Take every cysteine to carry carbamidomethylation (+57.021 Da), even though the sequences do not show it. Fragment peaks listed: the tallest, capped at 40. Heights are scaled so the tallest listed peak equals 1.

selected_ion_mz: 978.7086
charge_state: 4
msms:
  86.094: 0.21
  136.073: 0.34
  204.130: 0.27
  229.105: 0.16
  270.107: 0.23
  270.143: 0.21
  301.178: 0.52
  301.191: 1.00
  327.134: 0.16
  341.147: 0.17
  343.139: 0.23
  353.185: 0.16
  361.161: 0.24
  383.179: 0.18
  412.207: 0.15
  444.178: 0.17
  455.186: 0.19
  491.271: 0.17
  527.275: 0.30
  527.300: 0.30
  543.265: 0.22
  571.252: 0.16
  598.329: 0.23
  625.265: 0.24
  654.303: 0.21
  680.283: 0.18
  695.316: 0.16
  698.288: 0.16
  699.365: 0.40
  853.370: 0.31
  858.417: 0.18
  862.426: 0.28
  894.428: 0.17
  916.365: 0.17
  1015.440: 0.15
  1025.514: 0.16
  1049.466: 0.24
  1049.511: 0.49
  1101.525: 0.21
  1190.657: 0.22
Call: VTCTVSTPDGAELDVDVVENHDGTFDIYYTAPEPGK [60%]
Neutral mass: 3910.805 Da
Marked peaks:
301.191  y3
699.365  y7
527.275  y5
862.426  y8
361.161  b3
598.329  y6
343.139  b3-H2O
543.265  b5-H2O
86.094  imm L/I
341.147  int. PDGA
1025.514  y9

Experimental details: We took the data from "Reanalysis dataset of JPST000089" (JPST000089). Source organism: Homo sapiens. Experimental condition: strain: TIG-120; material: dermal fibroblast cells. Proteolysis: trypsin. Acquisition was done on TripleTOF 5600.